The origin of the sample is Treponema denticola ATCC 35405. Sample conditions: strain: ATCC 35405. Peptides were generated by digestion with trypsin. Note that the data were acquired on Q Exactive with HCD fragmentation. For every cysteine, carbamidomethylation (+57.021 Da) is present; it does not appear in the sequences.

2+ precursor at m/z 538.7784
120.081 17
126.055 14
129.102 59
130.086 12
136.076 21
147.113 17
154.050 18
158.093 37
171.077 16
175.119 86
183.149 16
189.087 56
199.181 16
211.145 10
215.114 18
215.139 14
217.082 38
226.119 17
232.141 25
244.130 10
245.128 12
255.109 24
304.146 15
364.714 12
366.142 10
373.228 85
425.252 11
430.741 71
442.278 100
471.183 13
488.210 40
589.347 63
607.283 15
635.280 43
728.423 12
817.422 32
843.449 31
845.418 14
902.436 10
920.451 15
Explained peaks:
y1	175.119
y2	232.141
y4	442.278
y5	589.347
y6++	373.228
y7++	430.741
b2	217.082
b4	488.210
b5	635.280
b7	845.418
b8	902.436
y1-NH3	158.093
y2-NH3	215.114
y4-NH3	425.252
y6-NH3	728.423
y6-NH3++	364.714
y7-NH3	843.449
b4-NH3	471.183
a2	189.087
a5	607.283
a7	817.422
internal-PI-CO	183.149
internal-PI	211.145
internal-FP	245.128
Imm-F	120.081
ID: SEDRFPIGR (prob. 0.99)
Modified residues: none
Formula: C46H73N15O15
Calculated monoisotopic mass: 1075.5411 Da
Precursor error: +1.1 ppm
Matched intensity: 76%
Cleavages seen: 6 of 8
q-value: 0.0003
From protein: Lipoprotein (TDE_0626, Q73Q18)
Observed mass: 1075.542 Da
Order not fixed by the main ion series: S1-E2, P6-I7